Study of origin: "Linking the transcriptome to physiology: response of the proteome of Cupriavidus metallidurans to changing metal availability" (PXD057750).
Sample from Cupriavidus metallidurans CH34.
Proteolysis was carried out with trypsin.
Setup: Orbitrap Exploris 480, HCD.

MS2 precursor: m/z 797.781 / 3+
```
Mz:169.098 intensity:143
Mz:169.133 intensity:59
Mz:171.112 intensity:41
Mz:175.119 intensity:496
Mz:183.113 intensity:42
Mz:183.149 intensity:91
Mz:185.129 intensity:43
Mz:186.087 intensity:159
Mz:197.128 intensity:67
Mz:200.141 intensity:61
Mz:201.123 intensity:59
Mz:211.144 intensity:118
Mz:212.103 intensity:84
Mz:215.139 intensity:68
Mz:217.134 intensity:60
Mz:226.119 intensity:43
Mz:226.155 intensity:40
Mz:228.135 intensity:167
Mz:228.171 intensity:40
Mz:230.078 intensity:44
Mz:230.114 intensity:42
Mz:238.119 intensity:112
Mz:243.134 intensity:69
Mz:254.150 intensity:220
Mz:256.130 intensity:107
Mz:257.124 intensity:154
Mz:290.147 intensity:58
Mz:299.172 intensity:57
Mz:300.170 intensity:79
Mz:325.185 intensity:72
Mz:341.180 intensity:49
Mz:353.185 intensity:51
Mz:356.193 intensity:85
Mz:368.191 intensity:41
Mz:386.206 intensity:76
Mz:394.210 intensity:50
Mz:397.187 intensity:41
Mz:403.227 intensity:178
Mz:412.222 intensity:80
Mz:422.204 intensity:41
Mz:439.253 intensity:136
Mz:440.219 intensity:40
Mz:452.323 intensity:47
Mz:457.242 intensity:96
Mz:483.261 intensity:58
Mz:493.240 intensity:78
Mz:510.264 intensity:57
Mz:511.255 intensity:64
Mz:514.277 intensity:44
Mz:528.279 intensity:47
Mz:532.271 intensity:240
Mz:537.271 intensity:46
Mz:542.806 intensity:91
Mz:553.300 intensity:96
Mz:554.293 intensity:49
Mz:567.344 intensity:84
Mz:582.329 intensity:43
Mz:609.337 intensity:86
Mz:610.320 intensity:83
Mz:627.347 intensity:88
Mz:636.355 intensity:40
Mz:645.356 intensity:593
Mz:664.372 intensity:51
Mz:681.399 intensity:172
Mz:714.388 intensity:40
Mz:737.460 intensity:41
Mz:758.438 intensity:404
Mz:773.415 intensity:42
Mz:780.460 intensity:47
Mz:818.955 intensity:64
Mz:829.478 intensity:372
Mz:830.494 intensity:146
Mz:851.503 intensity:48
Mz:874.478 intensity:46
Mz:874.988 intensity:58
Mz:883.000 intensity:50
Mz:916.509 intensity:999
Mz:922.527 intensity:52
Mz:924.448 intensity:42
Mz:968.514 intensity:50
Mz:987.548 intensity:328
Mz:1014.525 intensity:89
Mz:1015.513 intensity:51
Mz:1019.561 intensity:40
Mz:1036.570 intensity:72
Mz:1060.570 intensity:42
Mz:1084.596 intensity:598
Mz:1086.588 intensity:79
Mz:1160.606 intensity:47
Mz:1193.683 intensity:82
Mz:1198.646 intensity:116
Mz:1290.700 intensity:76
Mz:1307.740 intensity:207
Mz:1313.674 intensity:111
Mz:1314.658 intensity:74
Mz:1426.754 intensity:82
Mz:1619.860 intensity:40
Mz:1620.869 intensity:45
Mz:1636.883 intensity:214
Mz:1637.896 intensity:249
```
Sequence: GTLNAAVKPLLDNPASAILEIDR [firm, 99%]
Modifications: none
Calculated mass: 2390.3169 Da
Explained intensity: 79%
From protein: Aspartate-semialdehyde dehydrogenase (asd, Q1LKH8)
Organism: Cupriavidus metallidurans
Observed mass: 2390.321 Da
Cleavage: one end was not made by the enzyme
Annotated peaks: internal PA = 169.098, internal AV = 171.112, y1 = 175.119, internal PL-CO = 183.149, internal AI = 185.129, internal NA = 186.087, internal TL-H2O = 197.128, internal LN-CO = 200.141, internal PL = 211.144, internal NP = 212.103, internal TL = 215.139, internal KP = 226.155, internal LN = 228.135, internal VK = 228.171, internal DN = 230.078, internal ASA = 230.114, internal PAS-H2O = 238.119, internal LE = 243.134, b3-H2O = 254.150, internal PAS = 256.130, internal NAA = 257.124, y2 = 290.147, internal LNA = 299.172, internal NAAV = 356.193, b4-H2O = 368.191, b4 = 386.206, y3 = 403.227, internal PLLD = 439.253, b5-NH3 = 440.219, internal KPLL = 452.323, b5 = 457.242, b6-H2O = 510.264, b6-NH3 = 511.255, b6 = 528.279, y4 = 532.271, y10²⁺ = 542.806, internal PLLDN = 553.300, b7-H2O = 609.337, b7-NH3 = 610.320, b7 = 627.347, y5 = 645.356, y6 = 758.438, b16-NH3²⁺ = 773.415, y15²⁺ = 818.955, y7 = 829.478, y16-NH3²⁺ = 874.478, y16-NH3²⁺ 13C = 874.988, y16²⁺ = 883.000, y8 = 916.509, y9 = 987.548, y10 = 1084.596, b12 = 1193.683, y11 = 1198.646, b13-NH3 = 1290.700, b13 = 1307.740, y12 = 1313.674, y13 = 1426.754, y15-NH3 = 1619.860, y15-NH3 13C = 1620.869, y15 = 1636.883, y15 13C = 1637.896